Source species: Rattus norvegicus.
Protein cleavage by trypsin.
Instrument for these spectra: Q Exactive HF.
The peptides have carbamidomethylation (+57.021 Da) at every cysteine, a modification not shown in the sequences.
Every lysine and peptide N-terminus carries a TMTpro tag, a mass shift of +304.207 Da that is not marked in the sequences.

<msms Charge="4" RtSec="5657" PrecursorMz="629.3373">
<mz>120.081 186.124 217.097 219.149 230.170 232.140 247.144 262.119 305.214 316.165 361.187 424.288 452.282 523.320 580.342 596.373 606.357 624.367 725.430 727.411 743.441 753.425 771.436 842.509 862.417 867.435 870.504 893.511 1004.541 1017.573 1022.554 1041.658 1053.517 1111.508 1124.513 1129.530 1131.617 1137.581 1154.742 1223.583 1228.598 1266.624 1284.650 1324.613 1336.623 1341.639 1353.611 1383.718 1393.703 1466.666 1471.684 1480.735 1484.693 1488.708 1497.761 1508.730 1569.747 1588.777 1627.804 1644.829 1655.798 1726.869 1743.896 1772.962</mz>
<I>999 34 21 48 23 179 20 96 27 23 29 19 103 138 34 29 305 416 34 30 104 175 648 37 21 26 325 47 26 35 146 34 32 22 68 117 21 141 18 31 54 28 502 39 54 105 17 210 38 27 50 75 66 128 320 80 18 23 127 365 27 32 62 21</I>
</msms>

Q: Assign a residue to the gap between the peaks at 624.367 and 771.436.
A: The residue matching the gap of 147.069 is phenylalanine (F), residue mass 147.068.

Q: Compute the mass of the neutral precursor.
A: 2513.320 Da, obtained as 4 × (m/z − 1.00728).

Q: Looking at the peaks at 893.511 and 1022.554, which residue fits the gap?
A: A difference of 129.043 is observed; it matches glutamate (E), residue mass 129.043.

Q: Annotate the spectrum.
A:
y2 232.140
y5 893.511
y6 1022.554
y7 1137.581
y8 1284.650
y9 1383.718
y10 1497.761
y11 1644.829
y12 1743.896
b1 452.282
b2 523.320
b3 624.367
b4 771.436
b5 870.504
b6 1017.573
b7 1131.617
y6-H2O 1004.541
y10-NH3 1480.735
y11-NH3 1627.804
y12-NH3 1726.869
b3-H2O 606.357
b4-H2O 753.425
a1 424.288
a3 596.373
a4 743.441
a5 842.509
internal FV-CO 219.149
internal FV 247.144
internal FN 262.119
internal VFN 361.187
F immonium 120.081
tag ion 305.214

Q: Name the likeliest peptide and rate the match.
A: FATFVFNVFDENKDGR
ID confidence: 99%

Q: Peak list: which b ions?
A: b1, b2, b3, b4, b5, b6 and b7.

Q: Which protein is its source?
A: Neuronal calcium sensor 1 (Ncs1, P62168), residues 64 to 79.

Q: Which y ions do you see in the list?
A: y2, y5, y6, y7, y8, y9, y10, y11 and y12.